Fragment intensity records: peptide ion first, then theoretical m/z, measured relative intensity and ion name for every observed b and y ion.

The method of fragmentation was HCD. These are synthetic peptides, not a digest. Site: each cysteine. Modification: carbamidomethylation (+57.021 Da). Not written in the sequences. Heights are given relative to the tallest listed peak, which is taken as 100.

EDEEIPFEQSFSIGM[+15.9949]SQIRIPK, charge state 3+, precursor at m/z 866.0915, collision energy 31
147.113 8 y1+
244.166 22 y2+
245.077 23 b2+
357.250 5 y3+
374.119 33 b3+
503.162 27 b4+
513.351 13 y4+
616.246 3 b5+
623.353 3 y11++
626.435 4 y5+
740.403 5 y13++
754.493 3 y6+
804.432 8 y14++
841.525 10 y7+
868.954 11 y15++
942.488 8 y16++
988.561 2 y8+
991.014 100 y17++
1045.582 24 y9+
1047.556 11 y18++
1158.666 8 y10+
1245.698 13 y11+
1392.767 8 y12+
1479.799 7 y13+
1607.857 3 y14+
1736.900 2 y15+

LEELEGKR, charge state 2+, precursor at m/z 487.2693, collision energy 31
175.119 15 y1+
243.134 48 b2+
360.235 30 y3+
366.206 10 y6++
372.177 22 b3+
430.727 12 y7++
489.278 40 y4+
602.362 47 y5+
731.405 100 y6+
860.447 47 y7+

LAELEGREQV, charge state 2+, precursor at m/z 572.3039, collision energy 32
118.086 3 y1+
185.128 83 b2+
246.145 2 y2+
314.171 51 b3+
359.180 1 y6++
415.722 4 y7++
427.255 5 b4+
515.762 1 y9++
531.289 4 y4+
588.310 77 y5+
717.353 100 y6+
769.420 3 b7+
830.437 83 y7+
898.463 5 b8+
959.479 82 y8+
1026.521 3 b9+
1030.516 43 y9+

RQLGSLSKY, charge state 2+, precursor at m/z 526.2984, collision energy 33
182.081 8 y1+
285.167 3 b2+
310.176 19 y2+
371.714 2 b7++
397.208 6 y3+
398.251 4 b3+
435.761 3 b8++
455.272 5 b4+
542.305 21 b5+
655.389 60 b6+
742.421 100 b7+
870.516 14 b8+